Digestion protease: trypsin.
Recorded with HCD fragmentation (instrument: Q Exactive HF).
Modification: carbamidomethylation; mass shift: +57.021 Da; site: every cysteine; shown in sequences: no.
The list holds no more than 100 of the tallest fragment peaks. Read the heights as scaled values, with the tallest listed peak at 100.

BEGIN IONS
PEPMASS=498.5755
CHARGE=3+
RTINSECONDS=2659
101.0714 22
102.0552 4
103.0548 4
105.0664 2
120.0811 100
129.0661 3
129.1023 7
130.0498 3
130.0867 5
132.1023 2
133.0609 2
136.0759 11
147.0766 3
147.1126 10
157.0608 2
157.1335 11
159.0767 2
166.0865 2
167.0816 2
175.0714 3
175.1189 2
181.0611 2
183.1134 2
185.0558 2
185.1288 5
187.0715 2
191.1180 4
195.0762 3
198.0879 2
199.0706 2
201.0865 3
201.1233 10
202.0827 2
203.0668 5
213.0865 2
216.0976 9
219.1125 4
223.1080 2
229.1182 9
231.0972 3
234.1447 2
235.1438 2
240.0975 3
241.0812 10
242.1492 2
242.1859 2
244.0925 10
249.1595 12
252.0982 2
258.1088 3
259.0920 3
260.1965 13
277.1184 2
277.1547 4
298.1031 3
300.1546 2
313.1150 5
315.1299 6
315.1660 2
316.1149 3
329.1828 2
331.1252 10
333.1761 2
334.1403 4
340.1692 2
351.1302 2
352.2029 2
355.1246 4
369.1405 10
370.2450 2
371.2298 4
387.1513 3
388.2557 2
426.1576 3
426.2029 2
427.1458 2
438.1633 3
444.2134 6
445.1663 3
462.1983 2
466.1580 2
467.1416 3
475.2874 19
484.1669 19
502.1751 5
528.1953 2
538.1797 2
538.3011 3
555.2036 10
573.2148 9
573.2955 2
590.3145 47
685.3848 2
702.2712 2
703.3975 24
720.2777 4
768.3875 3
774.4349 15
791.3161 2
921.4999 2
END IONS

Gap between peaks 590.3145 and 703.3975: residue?
The two peaks differ by 113.0830; this matches leucine or isoleucine (L/I), residue mass 113.0841.

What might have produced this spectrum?
EEQDAFALDSQLK
Estimated confidence: 0.99

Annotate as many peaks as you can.
120.0811 -> immonium F, 590.3145 -> y5, 703.3975 -> y6, 101.0714 -> immonium Q, 475.2874 -> y4, 484.1669 -> b4-H2O, 774.4349 -> y7, 260.1965 -> y2, 157.1335 -> AL-CO internal, 555.2036 -> b5-H2O, 241.0812 -> b2-H2O, 147.1126 -> y1, 331.1252 -> DSQ internal, 201.1233 -> LD-CO internal, 244.0925 -> QD internal, 369.1405 -> b3-H2O, 573.2148 -> b5, 216.0976 -> SQ internal, 229.1182 -> LD internal, 129.1023 -> y1-H2O, 315.1299 -> QDA internal, 313.1150 -> DSQ-H2O internal, 185.1288 -> AL internal, 203.0668 -> DS internal, 130.0867 -> y1-NH3, 502.1751 -> b4, 102.0552 -> a1, 334.1403 -> DAF internal, 371.2298 -> y3-NH3, 219.1125 -> AF internal, 191.1180 -> AF-CO internal, 720.2777 -> b6, 240.0975 -> EQ-H2O internal, 259.0920 -> b2, 258.1088 -> EQ internal, 231.0972 -> a2, 387.1513 -> b3, 175.0714 -> DS-CO internal, 702.2712 -> b6-H2O, 370.2450 -> y3-H2O, 388.2557 -> y3, 242.1859 -> y2-H2O, 187.0715 -> DA internal, 352.2029 -> y6++, 185.0558 -> DS-H2O internal, 198.0879 -> SQ-H2O internal, 159.0767 -> DA-CO internal, 791.3161 -> b7, 300.1546 -> ALD internal, 329.1828 -> SQL internal, 921.4999 -> y8, 242.1492 -> QL internal, 685.3848 -> y6-H2O, 462.1983 -> QDAF internal

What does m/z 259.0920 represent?
The peak at m/z 259.0920 is assigned to b2, which represents the first 2 residues (EE), charge 1+.

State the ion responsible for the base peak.
At m/z 120.0811: immonium F, corresponding to the immonium ion of phenylalanine.

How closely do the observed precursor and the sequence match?
Theoretical m/z 498.5755; mass error +0.1 ppm.

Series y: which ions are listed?
y1, y2, y3, y4, y5, y6, y7 and y8.